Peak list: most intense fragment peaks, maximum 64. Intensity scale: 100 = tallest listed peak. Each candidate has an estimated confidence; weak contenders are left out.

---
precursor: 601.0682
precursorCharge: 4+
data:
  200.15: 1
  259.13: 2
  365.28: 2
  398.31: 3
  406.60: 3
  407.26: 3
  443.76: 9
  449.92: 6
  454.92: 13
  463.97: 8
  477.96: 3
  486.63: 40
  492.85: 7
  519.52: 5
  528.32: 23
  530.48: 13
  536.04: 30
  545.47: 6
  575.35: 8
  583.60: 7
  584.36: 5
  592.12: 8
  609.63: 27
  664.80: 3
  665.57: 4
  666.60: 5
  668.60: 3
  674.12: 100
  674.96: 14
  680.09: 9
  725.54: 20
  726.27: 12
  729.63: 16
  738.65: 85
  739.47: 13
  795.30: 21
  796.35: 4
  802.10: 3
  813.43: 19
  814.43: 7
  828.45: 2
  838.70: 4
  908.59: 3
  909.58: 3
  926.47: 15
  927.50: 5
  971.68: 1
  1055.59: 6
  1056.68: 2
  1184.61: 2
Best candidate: NIHPTYSLEEFVNSLEKPRK
Match confidence: firm
PTMs: none
Formula: C108H169N29O33
Calculated mass: 2400.2438 Da
Protein match: 6-phosphogluconate dehydrogenase, decarboxylating (gnd, Q931R3)
Position in protein: 49-68
Residues whose order the peaks leave open: N1-I2, P4-Y6, N13-E16, K17-K20
Fragment assignments: {"528.32": "y4", "971.68": "y8", "536.04": "y9++", "609.63": "y10++", "674.12": "y11++", "738.65": "y12++", "492.85": "y12+++", "530.48": "y13+++", "838.70": "y14++", "680.09": "y17+++", "725.54": "y18+++", "365.28": "b3", "726.27": "b6", "813.43": "b7", "407.26": "b7++", "926.47": "b8", "463.97": "b8++", "1055.59": "b9", "1184.61": "b10", "666.60": "b11++", "443.76": "y11-H2O+++", "729.63": "y12-H2O++", "908.59": "b8-H2O", "454.92": "b8-H2O++", "200.15": "a2", "486.63": "y8++ or y12-H2O+++", "795.30": "b7-H2O or y13++", "814.43": "b7 13C", "927.50": "b8 13C", "1056.68": "b9 13C"}

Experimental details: The sample was sourced from Staphylococcus aureus subsp. aureus str. Newman. The enzyme used for digestion was trypsin. Fragment tolerance: 0.5 m/z.